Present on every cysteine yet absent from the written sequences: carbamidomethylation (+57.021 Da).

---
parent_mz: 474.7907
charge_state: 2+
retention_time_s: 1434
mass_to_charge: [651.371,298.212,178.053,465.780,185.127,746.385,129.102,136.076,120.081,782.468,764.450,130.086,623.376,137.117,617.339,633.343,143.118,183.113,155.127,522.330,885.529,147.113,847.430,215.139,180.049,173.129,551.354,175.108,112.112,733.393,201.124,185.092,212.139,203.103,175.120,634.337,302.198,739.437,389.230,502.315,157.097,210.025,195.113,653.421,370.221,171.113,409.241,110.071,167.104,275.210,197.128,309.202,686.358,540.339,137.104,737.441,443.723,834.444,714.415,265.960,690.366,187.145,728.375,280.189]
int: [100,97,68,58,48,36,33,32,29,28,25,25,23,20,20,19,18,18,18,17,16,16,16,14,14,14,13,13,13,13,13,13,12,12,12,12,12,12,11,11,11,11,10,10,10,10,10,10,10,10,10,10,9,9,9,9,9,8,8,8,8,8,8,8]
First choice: R[Label:13C(6)15N(4)]ELIELR[Label:13C(6)15N(4)] (high)
Modified residues: a heavy SILAC label on R1 and a heavy SILAC label on R7; Formula: C28[13C]12H73N5[15N]8O12; Monoisotopic mass: 947.5667 Da; Precursor mass error: +0.2 ppm; Share of listed intensity explained: 36%; Order taken from the database: none
Peak identities: 185.127 y1 | 298.212 y2 | 409.241 b3 | 465.780 precursor-H2O²⁺ | 522.330 b4 | 540.339 y4 | 623.376 a5 | 634.337 b5-NH3 | 651.371 b5 | 653.421 y5 | 764.450 b6 | 782.468 y6

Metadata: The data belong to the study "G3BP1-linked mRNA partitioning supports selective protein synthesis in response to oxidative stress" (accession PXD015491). The biological material was derived from Homo sapiens. The sample: strain: PC-3; material: cells; extract: streptavidin pull-down of APEX-biotinylated proteins; silac mix: light empty-vector APEX control and heavy APEX-G3BP1. Digestion protease: trypsin. Spectra were acquired by HCD fragmentation; the instrument was Orbitrap Fusion Lumos.